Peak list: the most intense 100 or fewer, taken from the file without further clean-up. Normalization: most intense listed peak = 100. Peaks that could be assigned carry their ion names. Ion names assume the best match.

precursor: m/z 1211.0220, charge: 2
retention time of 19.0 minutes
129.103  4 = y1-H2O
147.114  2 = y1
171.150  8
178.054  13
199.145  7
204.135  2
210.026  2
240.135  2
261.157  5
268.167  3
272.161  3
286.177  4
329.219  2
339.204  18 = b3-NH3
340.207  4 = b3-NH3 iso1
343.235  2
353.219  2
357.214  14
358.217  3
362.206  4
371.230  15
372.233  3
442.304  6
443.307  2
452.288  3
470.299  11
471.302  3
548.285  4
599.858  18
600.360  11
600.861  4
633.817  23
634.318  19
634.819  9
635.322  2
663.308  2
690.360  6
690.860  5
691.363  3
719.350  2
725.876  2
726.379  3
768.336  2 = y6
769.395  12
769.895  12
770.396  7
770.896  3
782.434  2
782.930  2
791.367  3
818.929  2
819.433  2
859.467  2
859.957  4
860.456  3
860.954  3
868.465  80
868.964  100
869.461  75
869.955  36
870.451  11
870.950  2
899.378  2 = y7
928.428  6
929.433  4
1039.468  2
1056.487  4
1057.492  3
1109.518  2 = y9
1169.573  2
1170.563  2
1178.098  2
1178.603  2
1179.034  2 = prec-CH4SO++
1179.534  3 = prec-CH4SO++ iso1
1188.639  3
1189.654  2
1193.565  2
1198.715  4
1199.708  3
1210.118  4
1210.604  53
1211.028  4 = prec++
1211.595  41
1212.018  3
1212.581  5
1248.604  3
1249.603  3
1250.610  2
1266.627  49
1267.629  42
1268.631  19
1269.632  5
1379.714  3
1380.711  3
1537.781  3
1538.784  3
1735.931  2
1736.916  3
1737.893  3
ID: NLKETMC[+57.0215]SSM[+15.9949]NPIMAQC[+57.0215]FDK
Probability correct: 0.60
Not ruled out: NLKETM[+15.9949]C[+57.0215]SSMNPIMAQC[+57.0215]FDK (0.25)
The fragments leave the site open.
Protein: Unconventional myosin-Ic (Myo1c, Q9WTI7)
Residues: 569-588
Organism: Mus musculus
Measured neutral mass: 2420.029 Da

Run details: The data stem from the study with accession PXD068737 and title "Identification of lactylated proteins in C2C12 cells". In terms of species, the sample is from Mus musculus. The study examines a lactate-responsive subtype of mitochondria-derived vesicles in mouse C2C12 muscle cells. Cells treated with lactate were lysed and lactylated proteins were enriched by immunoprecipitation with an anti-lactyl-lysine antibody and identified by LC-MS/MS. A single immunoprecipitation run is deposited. Experimental condition: strain: C2C12; material: cells; treatment: lactate; dose: 50 mM; extract: anti-lactyl-lysine immunoprecipitation. Proteins were digested with trypsin. Fragmentation was carried out by HCD, with Orbitrap Exploris 480 as the instrument.